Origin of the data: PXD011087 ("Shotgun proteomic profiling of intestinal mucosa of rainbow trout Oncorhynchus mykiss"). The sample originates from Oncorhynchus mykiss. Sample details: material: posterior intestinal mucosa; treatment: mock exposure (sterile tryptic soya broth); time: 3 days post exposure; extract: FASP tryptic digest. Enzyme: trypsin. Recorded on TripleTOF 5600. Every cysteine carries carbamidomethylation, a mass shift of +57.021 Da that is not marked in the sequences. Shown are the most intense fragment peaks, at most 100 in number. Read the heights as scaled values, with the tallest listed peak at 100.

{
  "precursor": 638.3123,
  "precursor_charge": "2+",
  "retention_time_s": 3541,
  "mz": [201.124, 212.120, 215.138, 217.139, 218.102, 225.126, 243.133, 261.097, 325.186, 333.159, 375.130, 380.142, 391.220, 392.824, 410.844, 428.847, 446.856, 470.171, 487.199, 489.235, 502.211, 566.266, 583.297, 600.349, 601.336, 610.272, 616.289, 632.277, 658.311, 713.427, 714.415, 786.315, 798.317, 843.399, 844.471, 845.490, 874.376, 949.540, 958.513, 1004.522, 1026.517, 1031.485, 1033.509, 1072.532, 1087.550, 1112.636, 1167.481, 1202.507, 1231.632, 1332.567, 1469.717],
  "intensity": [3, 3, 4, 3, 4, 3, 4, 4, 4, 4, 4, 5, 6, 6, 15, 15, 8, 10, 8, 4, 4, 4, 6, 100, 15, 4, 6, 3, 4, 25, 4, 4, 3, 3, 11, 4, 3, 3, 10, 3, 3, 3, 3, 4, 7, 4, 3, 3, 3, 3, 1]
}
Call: GMENMIPNLTR (prob. 99%)
Modifications: none
Calculated monoisotopic mass: 1274.6111 Da
Share of listed intensity explained: 45%
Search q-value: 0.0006
Neutral mass: 1274.610 Da
Annotation: 600.349 -> y5, 713.427 -> y6, 844.471 -> y7, 958.513 -> y8, 1087.550 -> y9, 215.138 -> internal LT, 325.186 -> internal IPN, 375.130 -> internal MEN